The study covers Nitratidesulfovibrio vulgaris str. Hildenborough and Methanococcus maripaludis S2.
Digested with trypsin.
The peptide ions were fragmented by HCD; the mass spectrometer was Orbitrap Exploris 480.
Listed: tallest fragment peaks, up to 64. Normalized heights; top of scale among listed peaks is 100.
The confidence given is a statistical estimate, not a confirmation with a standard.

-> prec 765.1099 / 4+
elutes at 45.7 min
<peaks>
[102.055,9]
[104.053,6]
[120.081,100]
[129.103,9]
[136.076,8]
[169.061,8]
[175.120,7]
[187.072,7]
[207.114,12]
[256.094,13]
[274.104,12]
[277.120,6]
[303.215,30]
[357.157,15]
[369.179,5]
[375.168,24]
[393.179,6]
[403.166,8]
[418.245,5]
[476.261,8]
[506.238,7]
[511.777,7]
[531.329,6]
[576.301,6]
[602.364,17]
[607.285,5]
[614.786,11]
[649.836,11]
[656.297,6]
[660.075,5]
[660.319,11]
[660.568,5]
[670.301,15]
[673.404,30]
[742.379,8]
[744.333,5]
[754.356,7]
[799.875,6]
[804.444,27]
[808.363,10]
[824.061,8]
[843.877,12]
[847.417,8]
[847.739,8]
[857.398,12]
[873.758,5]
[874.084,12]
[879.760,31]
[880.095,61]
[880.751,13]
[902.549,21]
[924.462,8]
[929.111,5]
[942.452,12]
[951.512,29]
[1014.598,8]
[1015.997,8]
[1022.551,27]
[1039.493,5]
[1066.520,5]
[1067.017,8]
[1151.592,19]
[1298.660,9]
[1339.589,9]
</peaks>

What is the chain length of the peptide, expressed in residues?
28 residues in total.

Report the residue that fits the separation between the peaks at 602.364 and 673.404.
The peaks are 71.040 apart, matching alanine (A) with residue mass 71.037.

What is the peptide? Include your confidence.
EGSFPAAEHTFGIDDGQFEAFMAALDKR 0.99

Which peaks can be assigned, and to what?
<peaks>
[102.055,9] a1
[104.053,6] M immonium
[120.081,100] F immonium
[129.103,9] n/a
[136.076,8] n/a
[169.061,8] b2-H2O
[175.120,7] y1
[187.072,7] b2
[207.114,12] n/a
[256.094,13] b3-H2O
[274.104,12] b3
[277.120,6] int FE
[303.215,30] y2
[357.157,15] n/a
[369.179,5] int PAAE
[375.168,24] n/a
[393.179,6] n/a
[403.166,8] b4-H2O
[418.245,5] y3
[476.261,8] y8++
[506.238,7] int PAAEH
[511.777,7] y9++
[531.329,6] y4
[576.301,6] y10++
[602.364,17] y5
[607.285,5] int PAAEHT
[614.786,11] n/a
[649.836,11] y11++
[656.297,6] n/a
[660.075,5] n/a
[660.319,11] n/a
[660.568,5] n/a
[670.301,15] n/a
[673.404,30] y6
[742.379,8] y13++
[744.333,5] n/a
[754.356,7] n/a
[799.875,6] n/a
[804.444,27] y7
[808.363,10] n/a
[824.061,8] n/a
[843.877,12] n/a
[847.417,8] y23+++
[847.739,8] n/a
[857.398,12] y15++
[873.758,5] n/a
[874.084,12] n/a
[879.760,31] y24+++
[880.095,61] y24+++ iso1
[880.751,13] n/a
[902.549,21] n/a
[924.462,8] n/a
[929.111,5] n/a
[942.452,12] y17++
[951.512,29] y8
[1014.598,8] n/a
[1015.997,8] y18++
[1022.551,27] y9
[1039.493,5] n/a
[1066.520,5] y19++
[1067.017,8] y19++ iso1
[1151.592,19] y10
[1298.660,9] y11
[1339.589,9] n/a
</peaks>

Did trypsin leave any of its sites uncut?
Count: 1. Location: after K27.

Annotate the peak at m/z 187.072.
The signal at m/z 187.072 is annotated b2: the first 2 residues (EG), charge 1+.

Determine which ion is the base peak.
m/z 120.081 is due to F immonium, that is, the immonium ion of phenylalanine.

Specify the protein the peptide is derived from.
3-methyl-2-oxobutanoate hydroxymethyltransferase (panB, Q729A6, Nitratidesulfovibrio vulgaris), residues 271 to 298.